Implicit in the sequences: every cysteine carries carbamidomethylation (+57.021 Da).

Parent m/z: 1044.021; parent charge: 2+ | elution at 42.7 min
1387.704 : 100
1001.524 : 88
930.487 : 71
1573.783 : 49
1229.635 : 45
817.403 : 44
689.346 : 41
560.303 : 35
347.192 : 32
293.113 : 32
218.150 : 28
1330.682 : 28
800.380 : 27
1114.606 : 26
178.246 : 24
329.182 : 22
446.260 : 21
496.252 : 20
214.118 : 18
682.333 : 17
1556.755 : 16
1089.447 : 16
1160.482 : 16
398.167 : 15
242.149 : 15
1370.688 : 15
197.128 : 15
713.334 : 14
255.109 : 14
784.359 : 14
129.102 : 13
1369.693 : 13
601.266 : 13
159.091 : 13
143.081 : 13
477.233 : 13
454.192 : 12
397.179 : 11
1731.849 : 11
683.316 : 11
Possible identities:
1. AAVNGTWGTDIALQENVEAK	confident
PTMs: none
Calculated mass: 2086.0331 Da
Bond coverage: 16 of 19
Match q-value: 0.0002
Residues whose order the peaks leave open: G5-T6, A19-K20
Fragment ions:
m/z 129.102: y1-H2O
m/z 143.081: b2
m/z 159.091: imm(W)
m/z 214.118: internal VN
m/z 218.150: y2
m/z 242.149: b3
m/z 329.182: y3-H2O
m/z 347.192: y3
m/z 446.260: y4
m/z 496.252: b6-H2O
m/z 560.303: y5
m/z 682.333: b7-H2O
m/z 683.316: b7-NH3
m/z 689.346: y6
m/z 800.380: y7-NH3
m/z 817.403: y7
m/z 930.487: y8
m/z 1001.524: y9
m/z 1114.606: y10
m/z 1229.635: y11
m/z 1330.682: y12
m/z 1369.693: y13-H2O
m/z 1370.688: y13-NH3
m/z 1387.704: y13
m/z 1556.755: y14-NH3
m/z 1573.783: y14
m/z 1731.849: y16

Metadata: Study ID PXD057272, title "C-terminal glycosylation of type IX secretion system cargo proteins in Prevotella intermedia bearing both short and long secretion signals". This sample is of Prevotella intermedia ATCC 25611 = DSM 20706 origin. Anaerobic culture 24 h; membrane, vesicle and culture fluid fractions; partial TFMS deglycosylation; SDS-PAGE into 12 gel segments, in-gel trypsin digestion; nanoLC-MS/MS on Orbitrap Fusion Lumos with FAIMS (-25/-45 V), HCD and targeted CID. The proteins underwent trypsin digestion. How were the spectra acquired? On Orbitrap Fusion Lumos, using HCD.